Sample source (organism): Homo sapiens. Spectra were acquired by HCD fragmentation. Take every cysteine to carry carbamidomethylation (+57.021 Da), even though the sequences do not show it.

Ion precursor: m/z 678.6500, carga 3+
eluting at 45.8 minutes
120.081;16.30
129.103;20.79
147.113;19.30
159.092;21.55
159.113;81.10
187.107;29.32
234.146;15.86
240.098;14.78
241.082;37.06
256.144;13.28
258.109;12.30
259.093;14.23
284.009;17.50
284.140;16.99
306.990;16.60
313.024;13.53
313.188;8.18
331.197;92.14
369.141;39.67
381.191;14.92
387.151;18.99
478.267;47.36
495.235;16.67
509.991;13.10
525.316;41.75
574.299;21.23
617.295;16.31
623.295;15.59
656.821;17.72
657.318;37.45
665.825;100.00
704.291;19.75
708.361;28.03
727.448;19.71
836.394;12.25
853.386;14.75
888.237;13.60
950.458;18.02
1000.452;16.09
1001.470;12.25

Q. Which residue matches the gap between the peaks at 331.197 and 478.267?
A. A difference of 147.070 is observed; it matches phenylalanine (F), residue mass 147.068.

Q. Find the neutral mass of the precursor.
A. That works out to 2032.928 Da: (m/z − 1.00728) × 3.

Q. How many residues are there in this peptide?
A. Residue count: 17.

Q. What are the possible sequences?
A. SVEEQMPPWNQTEFPSK, firm, 99%

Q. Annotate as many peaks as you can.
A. Imm-F (120.081); y1-18 (129.103); y1 (147.113); Imm-W (159.092); a2 (159.113); b2 (187.107); y2 (234.146); EQ-18 internal (240.098); EE-18 internal (241.082); PW-28 internal (256.144); EQ internal (258.109); EE internal (259.093); PW internal (284.140); y3-18 (313.188); y3 (331.197); EEQ-18 internal (369.141); PPW internal (381.191); EEQ internal (387.151); y4 (478.267); PPWN internal (495.235); y10^2 (617.295); PPWNQ internal (623.295); y11-18^2 (656.821); y11-17^2 (657.318); y11^2 (665.825); b6 (704.291); y6 (708.361); y8 (950.458)

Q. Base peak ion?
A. m/z 665.825 corresponds to y11^2, i.e. the last 11 residues (PPWNQTEFPSK), charge 2+.